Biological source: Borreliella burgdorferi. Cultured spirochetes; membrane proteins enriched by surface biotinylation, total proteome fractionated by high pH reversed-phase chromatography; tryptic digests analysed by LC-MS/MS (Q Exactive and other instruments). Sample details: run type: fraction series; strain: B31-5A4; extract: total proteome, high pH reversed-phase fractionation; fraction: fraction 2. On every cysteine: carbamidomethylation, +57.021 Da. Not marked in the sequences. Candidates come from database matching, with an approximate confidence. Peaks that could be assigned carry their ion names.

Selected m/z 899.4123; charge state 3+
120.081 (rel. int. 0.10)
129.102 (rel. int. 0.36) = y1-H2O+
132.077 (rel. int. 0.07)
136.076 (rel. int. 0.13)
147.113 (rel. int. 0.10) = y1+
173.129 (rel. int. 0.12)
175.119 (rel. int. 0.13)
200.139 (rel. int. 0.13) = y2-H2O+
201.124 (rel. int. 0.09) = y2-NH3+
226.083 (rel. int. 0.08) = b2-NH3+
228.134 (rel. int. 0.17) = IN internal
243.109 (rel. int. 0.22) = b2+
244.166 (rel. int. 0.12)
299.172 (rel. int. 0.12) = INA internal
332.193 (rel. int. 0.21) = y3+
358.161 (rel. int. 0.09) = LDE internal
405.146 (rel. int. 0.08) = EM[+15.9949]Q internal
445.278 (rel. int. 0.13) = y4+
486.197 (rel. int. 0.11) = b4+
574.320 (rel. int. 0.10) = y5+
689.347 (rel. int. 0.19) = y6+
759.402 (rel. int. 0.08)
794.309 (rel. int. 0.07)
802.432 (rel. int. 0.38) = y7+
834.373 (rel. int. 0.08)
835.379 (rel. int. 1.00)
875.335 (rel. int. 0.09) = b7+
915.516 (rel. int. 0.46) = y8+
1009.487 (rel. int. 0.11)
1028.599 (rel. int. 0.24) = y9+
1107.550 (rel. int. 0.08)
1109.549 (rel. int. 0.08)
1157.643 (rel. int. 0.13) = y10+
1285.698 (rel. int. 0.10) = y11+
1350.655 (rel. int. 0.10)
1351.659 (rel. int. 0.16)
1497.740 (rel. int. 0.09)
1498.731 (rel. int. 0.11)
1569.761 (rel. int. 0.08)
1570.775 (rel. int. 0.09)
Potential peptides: {"NQNEQNM[+15.9949]LM[+15.9949]EM[+15.9949]QEIILDEINAK": "99%"}
Mods: oxidation on M7, oxidation on M9 and oxidation on M11
Formula: C109H182N30O43S3
Calculated mass: 2695.2139 Da
Precursor mass error: +0.4 ppm
Intensity explained: 56%
Bond coverage: 13 of 21
Order not fixed by the main ion series: N1-Q2, N3-E4, Q5-M7, L8-M11, N20-A21